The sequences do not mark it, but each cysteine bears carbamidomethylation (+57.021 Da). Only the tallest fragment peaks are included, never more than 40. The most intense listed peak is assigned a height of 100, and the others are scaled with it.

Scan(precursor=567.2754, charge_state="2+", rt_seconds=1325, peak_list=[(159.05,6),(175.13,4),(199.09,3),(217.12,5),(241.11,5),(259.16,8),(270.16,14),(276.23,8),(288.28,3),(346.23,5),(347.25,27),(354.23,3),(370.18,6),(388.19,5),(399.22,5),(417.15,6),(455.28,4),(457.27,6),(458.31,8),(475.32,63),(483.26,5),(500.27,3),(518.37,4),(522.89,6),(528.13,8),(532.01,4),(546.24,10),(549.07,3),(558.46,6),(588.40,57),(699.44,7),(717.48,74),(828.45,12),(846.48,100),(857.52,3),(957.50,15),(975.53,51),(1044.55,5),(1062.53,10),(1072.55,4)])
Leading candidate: ASEEEIQATR
Estimated probability: 0.99
Matched intensity: 89%
Bond coverage: 9 of 9
Stretches of unproven order: none
Fragment matches: 159.05 b2 | 175.13 y1 | 259.16 y2-17 | 270.16 b3-18 | 276.23 y2 | 288.28 b3 | 347.25 y3 | 399.22 b4-18 | 417.15 b4 | 457.27 y4-18 | 458.31 y4-17 | 475.32 y4 | 528.13 b5-18 | 532.01 y9(2+) | 546.24 b5 | 558.46 precursor-18(2+) | 588.40 y5 | 699.44 y6-18 | 717.48 y6 | 828.45 y7-18 | 846.48 y7 | 957.50 y8-18 | 975.53 y8 | 1044.55 y9-18 | 1062.53 y9

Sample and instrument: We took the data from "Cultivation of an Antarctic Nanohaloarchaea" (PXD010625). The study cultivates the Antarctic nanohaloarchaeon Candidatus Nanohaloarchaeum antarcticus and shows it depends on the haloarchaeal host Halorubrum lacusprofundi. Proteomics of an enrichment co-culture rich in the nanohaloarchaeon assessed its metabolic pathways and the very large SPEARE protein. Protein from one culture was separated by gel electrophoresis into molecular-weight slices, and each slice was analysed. Recorded for this sample: run type: fraction series; organism: Candidatus Nanohaloarchaeum antarcticus with Halorubrum lacusprofundi (enrichment co-culture); material: cells (whole cell protein extract); extract: SDS-PAGE gel slice, in-gel trypsin digest; fraction: gel slice 175-315 kDa. Proteolytic enzyme: trypsin. These spectra were measured on Orbitrap Fusion Lumos. Fragment masses are of low resolution, good to about 0.5 m/z.